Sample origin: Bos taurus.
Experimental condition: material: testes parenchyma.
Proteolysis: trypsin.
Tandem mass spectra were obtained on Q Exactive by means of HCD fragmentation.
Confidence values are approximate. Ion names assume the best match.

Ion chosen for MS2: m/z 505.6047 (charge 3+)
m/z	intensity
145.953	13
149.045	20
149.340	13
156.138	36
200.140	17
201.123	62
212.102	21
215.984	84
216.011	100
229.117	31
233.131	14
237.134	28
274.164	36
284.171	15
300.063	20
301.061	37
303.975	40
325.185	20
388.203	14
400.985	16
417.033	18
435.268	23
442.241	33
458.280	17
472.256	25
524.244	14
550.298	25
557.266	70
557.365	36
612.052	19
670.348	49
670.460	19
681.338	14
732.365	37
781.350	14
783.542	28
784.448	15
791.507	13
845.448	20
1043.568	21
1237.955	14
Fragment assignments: 284.171 -> y2 +HK | 442.241 -> y4 +GT | 557.266 -> y5 +D | 670.348 -> y6 +I | 1043.568 -> y9 +PYL | 472.256 -> b4 | 732.365 -> b6 +PY | 845.448 -> b7 +L | 325.185 -> int(PNL)
Best candidate: FPNLPYLIDGTHK - confident
Formula: C72H107N17O19 | Calculated monoisotopic mass: 1513.7929 Da | Mass error: -0.4 ppm | Intensity explained: 25% | Backbone bonds with an ion: 6 of 12 | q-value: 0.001 | Peptide ends: one end was not made by the enzyme | Residues whose order the peaks leave open: F1-L4, P5-Y6, G10-T11, H12-K13